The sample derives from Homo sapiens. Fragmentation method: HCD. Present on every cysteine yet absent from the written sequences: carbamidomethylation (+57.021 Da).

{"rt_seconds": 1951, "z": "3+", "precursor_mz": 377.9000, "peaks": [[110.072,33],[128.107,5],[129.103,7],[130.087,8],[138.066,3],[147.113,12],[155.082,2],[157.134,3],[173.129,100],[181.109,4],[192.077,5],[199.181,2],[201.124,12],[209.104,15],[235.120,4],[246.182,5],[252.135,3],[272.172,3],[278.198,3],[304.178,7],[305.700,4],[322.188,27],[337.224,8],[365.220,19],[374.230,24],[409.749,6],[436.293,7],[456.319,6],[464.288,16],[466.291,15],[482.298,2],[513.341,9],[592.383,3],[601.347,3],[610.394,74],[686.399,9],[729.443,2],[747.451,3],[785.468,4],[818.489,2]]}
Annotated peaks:
imm H 110.072
y1-H2O 129.103
y1-NH3 130.087
y1 147.113
int. PG 155.082
a2 173.129
int. AH-CO 181.109
b2 201.124
int. AH 209.104
int. HP 235.120
y2 246.182
int. PGP 252.135
y6++ 305.700
int. LAH 322.188
int. PGPL 365.220
y7++ 374.230
y8++ 409.749
y4 456.319
int. PGPLV 464.288
y9++ 466.291
y5 513.341
b6-H2O 601.347
y6 610.394
y7 747.451
y8 818.489
Ranking:
- SLLAHPGPLVK	99%
PTMs: none
Chemical formula: C53H90N14O13
Calculated mass: 1130.6812 Da
Error: -2.7 ppm
Explained intensity: 86%
Measured neutral mass: 1130.678 Da
Order not shown by the fragments: S1-L2, P8-L9